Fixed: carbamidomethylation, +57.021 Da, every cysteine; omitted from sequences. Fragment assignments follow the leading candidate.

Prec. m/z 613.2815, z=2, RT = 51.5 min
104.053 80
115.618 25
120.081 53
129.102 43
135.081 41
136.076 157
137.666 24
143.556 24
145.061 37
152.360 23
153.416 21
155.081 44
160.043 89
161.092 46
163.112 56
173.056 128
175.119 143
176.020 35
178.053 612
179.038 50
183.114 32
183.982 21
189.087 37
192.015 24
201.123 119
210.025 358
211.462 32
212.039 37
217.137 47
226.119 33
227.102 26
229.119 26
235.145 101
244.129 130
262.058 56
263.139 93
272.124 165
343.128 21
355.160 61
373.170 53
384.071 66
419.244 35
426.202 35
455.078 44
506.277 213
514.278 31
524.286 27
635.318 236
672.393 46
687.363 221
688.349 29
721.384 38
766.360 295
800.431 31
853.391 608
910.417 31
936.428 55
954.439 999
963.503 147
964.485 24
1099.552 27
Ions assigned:
| m/z | ion |
|---|---|
| 104.05 | imm(M) |
| 145.06 | a2 |
| 161.09 | internal TS-CO |
| 173.06 | b2 |
| 175.12 | y1 |
| 183.11 | internal VT-H2O |
| 189.09 | internal TS |
| 201.12 | internal VT |
| 244.13 | a3 |
| 272.12 | b3 |
| 355.16 | b4-H2O |
| 373.17 | b4 |
| 419.24 | y3 |
| 506.28 | y4 |
| 635.32 | y5 |
| 766.36 | y6 |
| 853.39 | y7 |
| 936.43 | y8-H2O |
| 954.44 | y8 |
Rank 1: DGVTSMESMLR
Confidence in the match: firm, 99%
Close rivals: nothing close
Matched intensity: 54%; Backbone bonds with an ion: 8 of 10; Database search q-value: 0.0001; Precursor neutral mass: 1224.548 Da

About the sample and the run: Protease used: trypsin. Measured on Q Exactive (HCD).